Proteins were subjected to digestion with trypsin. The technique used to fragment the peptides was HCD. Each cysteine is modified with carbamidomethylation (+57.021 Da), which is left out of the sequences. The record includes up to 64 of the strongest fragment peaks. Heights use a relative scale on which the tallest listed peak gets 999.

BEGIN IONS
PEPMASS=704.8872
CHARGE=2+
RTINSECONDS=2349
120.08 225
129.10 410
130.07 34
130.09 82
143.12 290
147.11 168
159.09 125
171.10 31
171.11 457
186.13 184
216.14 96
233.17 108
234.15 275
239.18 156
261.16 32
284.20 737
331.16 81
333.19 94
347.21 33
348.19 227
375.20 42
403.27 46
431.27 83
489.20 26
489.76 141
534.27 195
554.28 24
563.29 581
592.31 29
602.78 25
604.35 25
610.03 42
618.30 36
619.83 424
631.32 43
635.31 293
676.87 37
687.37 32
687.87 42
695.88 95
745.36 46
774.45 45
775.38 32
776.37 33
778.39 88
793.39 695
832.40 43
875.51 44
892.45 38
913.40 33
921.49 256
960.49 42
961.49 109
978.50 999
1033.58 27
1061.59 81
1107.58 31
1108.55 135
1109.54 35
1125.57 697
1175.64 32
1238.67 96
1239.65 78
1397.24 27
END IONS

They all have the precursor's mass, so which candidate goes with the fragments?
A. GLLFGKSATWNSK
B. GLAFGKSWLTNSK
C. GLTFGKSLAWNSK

A, GLLFGKSATWNSK. b and y ions matched to peaks: 20 for A, 8 for B and 11 for C.

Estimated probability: 99%
What each peak is: Imm-F 120.08 | y(1)-H2O 129.10 | y(1)-NH3 130.09 | a(2) 143.12 | y(1) 147.11 | Imm-W 159.09 | b(2) 171.11 | internal GK 186.13 | y(2)-H2O 216.14 | internal LF-CO 233.17 | y(2) 234.15 | internal LF 261.16 | b(3) 284.20 | y(3)-NH3 331.16 | internal FGK 333.19 | y(3) 348.19 | a(4) 403.27 | b(4) 431.27 | y(9)++ 489.76 | y(4) 534.27 | y(10)++ 563.29 | y(5)-NH3 618.30 | y(11)++ 619.83 | y(5) 635.31 | precursor-H2O++ 695.88 | b(8) 774.45 | y(7)-H2O 775.38 | y(7)-NH3 776.37 | y(7) 793.39 | b(9) 875.51 | y(8) 921.49 | y(9)-H2O 960.49 | y(9)-NH3 961.49 | y(9) 978.50 | a(10) 1033.58 | b(10) 1061.59 | y(10)-NH3 1108.55 | y(10) 1125.57 | b(11) 1175.64 | y(11) 1238.67